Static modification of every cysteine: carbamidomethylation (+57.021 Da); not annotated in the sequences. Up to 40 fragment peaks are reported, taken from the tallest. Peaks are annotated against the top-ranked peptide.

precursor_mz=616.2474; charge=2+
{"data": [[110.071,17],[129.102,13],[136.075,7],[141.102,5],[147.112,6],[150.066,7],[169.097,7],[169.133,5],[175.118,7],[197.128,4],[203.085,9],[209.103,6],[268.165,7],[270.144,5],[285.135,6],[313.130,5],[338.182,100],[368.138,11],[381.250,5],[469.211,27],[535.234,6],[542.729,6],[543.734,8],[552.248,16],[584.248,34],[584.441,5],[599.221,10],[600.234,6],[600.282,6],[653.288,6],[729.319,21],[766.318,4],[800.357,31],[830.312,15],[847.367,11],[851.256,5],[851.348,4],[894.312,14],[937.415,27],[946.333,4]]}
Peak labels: 175.118 y1, 338.182 y2, 600.282 y4, 729.319 y5, 800.357 y6, 937.415 y7, 469.211 y7 2+, 542.729 y8 2+, 894.312 b7, 368.138 b3-CH4SO, 830.312 b7-CH4SO, 584.248 precursor-CH4SO 2+, 209.103 internal HA, 110.071 imm H, 136.075 imm Y
Putative peptide: M(ox)M(ox)HAEFDYR [high]
Precursor mass error: +0.4 ppm; Intensity explained: 66%; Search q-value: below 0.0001; Stretches of unproven order: F6-D7

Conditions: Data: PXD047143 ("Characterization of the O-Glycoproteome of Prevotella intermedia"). The sample derives from Prevotella intermedia ATCC 25611 = DSM 20706. Sample details: strain: ATCC 25611. enzyme=trypsin. These spectra were measured on Orbitrap Fusion Lumos.